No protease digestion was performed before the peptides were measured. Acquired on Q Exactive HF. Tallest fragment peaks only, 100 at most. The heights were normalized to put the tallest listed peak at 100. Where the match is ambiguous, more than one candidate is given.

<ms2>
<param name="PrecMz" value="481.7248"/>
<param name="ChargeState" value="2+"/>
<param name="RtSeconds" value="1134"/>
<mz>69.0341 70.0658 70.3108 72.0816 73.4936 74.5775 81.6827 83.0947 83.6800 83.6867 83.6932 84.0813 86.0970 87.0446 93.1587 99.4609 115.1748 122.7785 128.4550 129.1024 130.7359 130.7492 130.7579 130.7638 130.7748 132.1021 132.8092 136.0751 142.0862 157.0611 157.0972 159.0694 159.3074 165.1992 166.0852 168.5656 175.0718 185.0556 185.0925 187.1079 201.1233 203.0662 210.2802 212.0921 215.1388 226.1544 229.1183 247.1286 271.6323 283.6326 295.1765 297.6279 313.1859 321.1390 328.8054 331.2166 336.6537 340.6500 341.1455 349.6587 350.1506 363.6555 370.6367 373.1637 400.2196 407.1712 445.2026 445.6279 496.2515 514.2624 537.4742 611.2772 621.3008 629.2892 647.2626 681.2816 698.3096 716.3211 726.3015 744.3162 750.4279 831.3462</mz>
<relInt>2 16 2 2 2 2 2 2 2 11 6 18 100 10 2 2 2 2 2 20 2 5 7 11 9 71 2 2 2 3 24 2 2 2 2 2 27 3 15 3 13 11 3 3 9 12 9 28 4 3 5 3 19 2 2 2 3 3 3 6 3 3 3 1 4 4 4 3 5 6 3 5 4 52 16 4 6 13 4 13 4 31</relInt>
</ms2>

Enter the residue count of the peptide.
9 amino acid residues.

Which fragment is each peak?
y1 +L 132.1021, y2 +D 247.1286, b2 +SP 185.0925, b3 +K 313.1859, b4 +S 400.2196, b5 +N 514.2624, b6 +D 629.2892, b7 +S 716.3211, b8 +D 831.3462, y2-H2O 229.1183, b3-H2O 295.1765, b5-H2O 496.2515, b6-H2O 611.2772, b7-H2O 698.3096, b7-H2O(2+) 349.6587, b7-NH3(2+) 350.1506, b8-H2O(2+) 407.1712, a2 157.0972, internal DS-CO 175.0718, internal DS-H2O 185.0556, internal DS 203.0662, internal PK 226.1544, internal KSND 445.2026, imm P 70.0658, imm K-NH3 84.0813, imm L/I 86.0970

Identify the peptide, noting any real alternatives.
SPKSNDSDL
Confidence in the match: secure, 99%

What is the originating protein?
Fibronectin type III domain-containing protein 3B (FNDC3B, Q53EP0), residues 254 to 262.

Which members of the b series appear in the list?
b2, b3, b4, b5, b6, b7 and b8.

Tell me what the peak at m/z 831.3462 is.
That peak, m/z 831.3462, is b8: the first 8 residues (SPKSNDSD), charge 1+.

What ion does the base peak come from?
At m/z 86.0970 the ion is imm L/I, which denotes the immonium ion of leucine or isoleucine.